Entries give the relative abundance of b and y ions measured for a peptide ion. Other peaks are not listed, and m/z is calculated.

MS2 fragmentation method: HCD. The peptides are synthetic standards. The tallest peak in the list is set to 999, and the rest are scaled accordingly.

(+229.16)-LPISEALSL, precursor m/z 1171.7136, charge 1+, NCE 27
-----
  332.218, int 10 "y3"
  343.254, int 689 "b1"
  440.307, int 50 "b2"
  553.391, int 320 "b3"
  619.330, int 20 "y6"
  640.423, int 170 "b4"
  769.466, int 450 "b5"
  829.467, int 609 "y8"
  840.503, int 679 "b6"
  953.587, int 999 "b7"
  1040.619, int 519 "b8"
-----

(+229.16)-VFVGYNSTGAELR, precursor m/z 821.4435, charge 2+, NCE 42
-----
  175.119, int 749 "y1"
  288.203, int 719 "y2"
  329.239, int 999 "b1"
  417.246, int 40 "y3"
  476.307, int 719 "b2"
  488.283, int 40 "y4"
  545.304, int 120 "y5"
  575.375, int 310 "b3"
  632.397, int 539 "b4"
  646.352, int 80 "y6"
  733.384, int 80 "y7"
  795.460, int 250 "b5"
  847.427, int 80 "y8"
  909.503, int 150 "b6"
  996.535, int 40 "b7"
  1010.490, int 50 "y9"
  1067.512, int 190 "y10"
  1097.583, int 20 "b8"
  1154.604, int 40 "b9"
  1166.580, int 110 "y11"
  1225.641, int 20 "b10"
  1313.648, int 190 "y12"
  1354.684, int 20 "b11"
-----

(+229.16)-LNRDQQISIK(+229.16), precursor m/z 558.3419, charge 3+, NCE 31
-----
  307.203, int 67 "b3 2+"
  343.254, int 89 "b1"
  364.716, int 655 "b4 2+"
  376.276, int 488 "y1"
  428.746, int 155 "b5 2+"
  457.297, int 55 "b2"
  489.360, int 266 "y2"
  492.775, int 366 "b6 2+"
  549.317, int 278 "b7 2+"
  576.392, int 999 "y3"
  592.833, int 244 "b8 2+"
  649.375, int 155 "b9 2+"
  665.886, int 144 "y9 2+"
  689.476, int 311 "y4"
  728.425, int 89 "b4"
  817.534, int 55 "y5"
  856.484, int 55 "b5"
  945.593, int 200 "y6"
  984.542, int 44 "b6"
  1060.620, int 33 "y7"
  1097.626, int 44 "b7"
  1184.658, int 44 "b8"
-----

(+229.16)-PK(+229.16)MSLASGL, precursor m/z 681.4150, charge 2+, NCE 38
-----
  132.102, int 80 "y1"
  189.123, int 120 "y2"
  276.155, int 70 "y3"
  347.193, int 10 "y4"
  451.780, int 719 "b4 2+"
  508.322, int 889 "b5 2+"
  543.841, int 999 "b6 2+"
  587.357, int 609 "b7 2+"
  615.868, int 300 "b8 2+"
  684.481, int 50 "b2"
  815.521, int 40 "b3"
  902.553, int 90 "b4"
  1015.637, int 80 "b5"
  1035.607, int 20 "y8"
  1086.675, int 70 "b6"
-----

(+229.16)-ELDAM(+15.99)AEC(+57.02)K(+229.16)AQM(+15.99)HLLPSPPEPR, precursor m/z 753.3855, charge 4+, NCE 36
-----
  175.119, int 50 "y1"
  272.172, int 310 "y2"
  298.164, int 90 "y5 2+"
  359.213, int 30 "b1"
  390.206, int 30 "y7 2+"
  472.297, int 20 "b2"
  498.267, int 40 "y4"
  587.324, int 120 "b3"
  595.320, int 130 "y5"
  658.361, int 100 "b4"
  669.323, int 140 "b13 3+"
  682.352, int 70 "y6"
  707.018, int 60 "b14 3+"
  744.712, int 30 "b15 3+"
  761.886, int 50 "b9 2+"
  779.405, int 999 "y7"
  797.404, int 60 "b10 2+"
  805.396, int 50 "b5"
  861.434, int 160 "b11 2+"
  876.433, int 30 "b6"
  892.489, int 310 "y8"
  934.951, int 110 "b12 2+"
  1003.481, int 30 "b13 2+"
  1005.573, int 90 "y9"
  1142.632, int 30 "y10"
-----

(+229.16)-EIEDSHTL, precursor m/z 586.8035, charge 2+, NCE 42
-----
  132.102, int 50 "y1"
  233.150, int 80 "y2"
  359.213, int 330 "b1"
  370.208, int 20 "y3"
  457.241, int 80 "y4"
  470.732, int 30 "b6 2+"
  472.297, int 190 "b2"
  521.256, int 70 "b7 2+"
  601.339, int 200 "b3"
  716.366, int 999 "b4"
  803.398, int 470 "b5"
-----

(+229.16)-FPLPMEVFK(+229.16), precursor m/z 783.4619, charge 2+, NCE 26
-----
  376.276, int 90 "y1"
  377.239, int 999 "b1"
  474.291, int 40 "b2"
  490.278, int 120 "y6 2+"
  523.344, int 120 "y2"
  587.375, int 300 "b3"
  595.346, int 100 "y8 2+"
  622.413, int 90 "y3"
  751.455, int 60 "y4"
  815.469, int 30 "b5"
  882.496, int 10 "y5"
  944.511, int 60 "b6"
  979.548, int 390 "y6"
  1043.580, int 40 "b7"
  1092.632, int 20 "y7"
  1189.685, int 759 "y8"
-----

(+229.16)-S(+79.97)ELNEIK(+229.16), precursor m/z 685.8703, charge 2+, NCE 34
-----
  376.276, int 999 "y1"
  397.169, int 350 "b1"
  489.360, int 480 "y2"
  526.211, int 80 "b2"
  618.402, int 260 "y3"
  639.295, int 130 "b3"
  732.445, int 350 "y4"
  753.338, int 90 "b4"
  845.529, int 210 "y5"
  882.381, int 110 "b5"
  974.572, int 210 "y6"
  995.465, int 70 "b6"
-----

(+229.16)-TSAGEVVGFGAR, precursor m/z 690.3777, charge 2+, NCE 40
-----
  175.119, int 529 "y1"
  246.156, int 40 "y2"
  303.178, int 90 "y3"
  331.218, int 280 "b1"
  418.250, int 200 "b2"
  450.246, int 110 "y4"
  489.287, int 150 "b3"
  507.267, int 200 "y5"
  546.308, int 130 "b4"
  606.336, int 90 "y6"
  675.351, int 999 "b5"
  705.404, int 230 "y7"
  774.419, int 639 "b6"
  873.488, int 240 "b7"
  891.468, int 200 "y9"
  930.509, int 310 "b8"
  962.505, int 120 "y10"
  1049.537, int 350 "y11"
-----